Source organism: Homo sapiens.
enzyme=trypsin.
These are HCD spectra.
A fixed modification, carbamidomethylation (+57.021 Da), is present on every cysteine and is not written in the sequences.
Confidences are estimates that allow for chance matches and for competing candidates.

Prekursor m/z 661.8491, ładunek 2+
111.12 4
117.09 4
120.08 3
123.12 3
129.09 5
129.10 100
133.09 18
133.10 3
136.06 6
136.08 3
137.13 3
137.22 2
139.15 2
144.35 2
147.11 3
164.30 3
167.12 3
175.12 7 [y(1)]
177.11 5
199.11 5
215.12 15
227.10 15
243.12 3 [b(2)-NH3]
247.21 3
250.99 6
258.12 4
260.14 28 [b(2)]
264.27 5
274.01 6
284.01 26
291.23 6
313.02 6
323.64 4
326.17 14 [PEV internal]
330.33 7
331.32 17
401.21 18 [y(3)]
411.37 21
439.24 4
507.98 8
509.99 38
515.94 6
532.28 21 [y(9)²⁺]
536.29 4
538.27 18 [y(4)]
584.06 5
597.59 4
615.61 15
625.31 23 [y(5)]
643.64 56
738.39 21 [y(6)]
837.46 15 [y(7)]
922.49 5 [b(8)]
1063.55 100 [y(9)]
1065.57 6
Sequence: MKPEVLSHPER (confidence 99%)
Modifications: none
Monoisotopic mass: 1321.6813 Da
Precursor mass error: +1.8 ppm
Protein match: Trehalase (TREH, O43280)
Position in protein: 142-152
Taxon: Homo sapiens
Neutral mass: 1321.684 Da
Residues whose order the peaks leave open: M1-K2, P3-E4, P9-E10